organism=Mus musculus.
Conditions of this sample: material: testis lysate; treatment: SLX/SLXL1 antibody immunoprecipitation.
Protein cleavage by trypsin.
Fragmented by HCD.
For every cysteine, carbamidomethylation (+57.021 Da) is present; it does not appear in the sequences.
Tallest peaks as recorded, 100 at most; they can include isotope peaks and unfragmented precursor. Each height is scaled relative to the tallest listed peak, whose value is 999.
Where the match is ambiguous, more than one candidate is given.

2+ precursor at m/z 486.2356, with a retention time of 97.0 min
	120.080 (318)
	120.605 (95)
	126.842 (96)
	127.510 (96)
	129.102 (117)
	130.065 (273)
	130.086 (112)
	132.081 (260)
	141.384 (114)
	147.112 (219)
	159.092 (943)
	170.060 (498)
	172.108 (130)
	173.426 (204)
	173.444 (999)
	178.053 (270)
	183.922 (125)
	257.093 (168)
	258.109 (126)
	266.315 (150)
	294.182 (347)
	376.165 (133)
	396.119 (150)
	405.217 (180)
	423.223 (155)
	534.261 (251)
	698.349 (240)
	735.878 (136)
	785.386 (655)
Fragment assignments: {"120.080": "imm. F", "129.102": "y1-H2O", "130.086": "y1-NH3", "147.112": "y1", "159.092": "imm. W", "258.109": "int(QE)", "294.182": "y2", "405.217": "y3-H2O", "423.223": "y3", "534.261": "y4-NH3", "698.349": "y5", "785.386": "y6"}
Proposed sequence: WSFQEFK
Confidence in the match: very high, 99%
Formula: C48H62N10O12
Share of listed intensity explained: 48%
Precursor neutral mass: 970.457 Da
Residues whose order the peaks leave open: F3-Q4